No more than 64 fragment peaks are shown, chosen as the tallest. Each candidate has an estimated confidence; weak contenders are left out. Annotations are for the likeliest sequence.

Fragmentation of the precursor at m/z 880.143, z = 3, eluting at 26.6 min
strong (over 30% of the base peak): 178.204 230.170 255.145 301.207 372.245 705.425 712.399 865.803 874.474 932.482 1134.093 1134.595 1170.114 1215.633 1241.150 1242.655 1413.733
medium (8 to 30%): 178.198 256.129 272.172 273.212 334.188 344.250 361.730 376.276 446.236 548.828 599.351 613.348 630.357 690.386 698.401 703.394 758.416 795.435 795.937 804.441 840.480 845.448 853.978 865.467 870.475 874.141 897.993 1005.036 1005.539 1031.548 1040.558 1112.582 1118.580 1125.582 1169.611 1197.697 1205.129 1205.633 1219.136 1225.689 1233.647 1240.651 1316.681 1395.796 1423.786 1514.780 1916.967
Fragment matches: 272.172 [y2], 446.236 [y4], 630.357 [y6], 758.416 [y7], 845.448 [y8], 932.482 [y9], 1031.548 [y10], 1118.580 [y11], 1215.633 [y12], 1316.681 [y13], 1413.733 [y14], 1514.780 [y15], 1916.967 [y19], 1134.093 [y22 2+], 1169.611 [y23 2+], 301.207 [b1], 372.245 [b2], 361.730 [b5 2+], 1225.689 [b10], 613.348 [b10 2+], 1423.786 [b12], 712.399 [b12 2+], 804.441 [b14 2+], 853.978 [b15 2+], 1005.036 [b18 2+], 1040.558 [b19 2+], 255.145 [y2-NH3], 1125.582 [y22-NH3 2+], 705.425 [b5-NH3], 703.394 [b12-H2O 2+], 795.435 [b14-H2O 2+], 273.212 [a1], 344.250 [a2], 1197.697 [a10], 1395.796 [a12], 874.141 [prec-H2O 3+], 874.474 [prec-NH3 3+], 256.129 [int PGT], 230.170 [tag ion], 795.937 [b14-H2O 2+ iso1], 1005.539 [b18 2+ iso1], 1134.595 [y22 2+ iso1]
Peptide matches:
- [+229.1629]-AAPPRPGTFTPTPSVSSQALSSPR: secure
Mods: a TMT 6/10/11-plex tag on the N-terminus
Molecular formula: C113[13C]4H189N32[15N]O36
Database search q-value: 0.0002
Protein's organism: Mus musculus
Observed mass: 2637.407 Da

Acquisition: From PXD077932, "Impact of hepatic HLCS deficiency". Biological source: Mus musculus. The enzyme used for digestion was trypsin. Instrument and fragmentation method: Orbitrap Fusion Lumos, HCD.